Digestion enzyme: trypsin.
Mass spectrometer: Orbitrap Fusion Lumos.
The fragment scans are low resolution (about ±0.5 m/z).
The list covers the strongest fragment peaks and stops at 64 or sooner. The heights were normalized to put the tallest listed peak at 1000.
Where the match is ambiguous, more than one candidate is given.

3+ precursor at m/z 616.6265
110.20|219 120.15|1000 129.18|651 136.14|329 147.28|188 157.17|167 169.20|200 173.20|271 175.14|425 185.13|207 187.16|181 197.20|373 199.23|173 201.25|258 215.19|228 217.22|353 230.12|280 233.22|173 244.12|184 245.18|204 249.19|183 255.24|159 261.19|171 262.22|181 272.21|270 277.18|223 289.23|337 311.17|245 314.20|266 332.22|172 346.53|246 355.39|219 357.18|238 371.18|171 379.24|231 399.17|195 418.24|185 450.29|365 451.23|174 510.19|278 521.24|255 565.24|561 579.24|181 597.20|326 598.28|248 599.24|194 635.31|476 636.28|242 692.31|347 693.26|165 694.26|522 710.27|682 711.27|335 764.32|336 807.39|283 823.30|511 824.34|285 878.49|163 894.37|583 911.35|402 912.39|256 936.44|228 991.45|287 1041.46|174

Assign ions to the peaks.
175.14,y1+
289.23,y2+
418.24,y3+
565.24,y4+
694.26,y5+
894.37,y7+
311.17,b2+
510.19,b4+
710.27,b6+
692.31,b6-H2O+
936.44,b8-H2O+
521.24,y8++ or b9++
807.39,y6+ or b7+
1041.46,y8+ or b9+
120.15,imm(F)
136.14,imm(Y)
711.27,b6+ M+1

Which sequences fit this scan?
YM[Oxidation]AQISPFSLEFENR
P(correct): 98%

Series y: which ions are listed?
y1, y2, y3, y4, y5 and y7.

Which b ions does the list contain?
b2, b4 and b6.

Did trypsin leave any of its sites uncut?
The peptide contains none.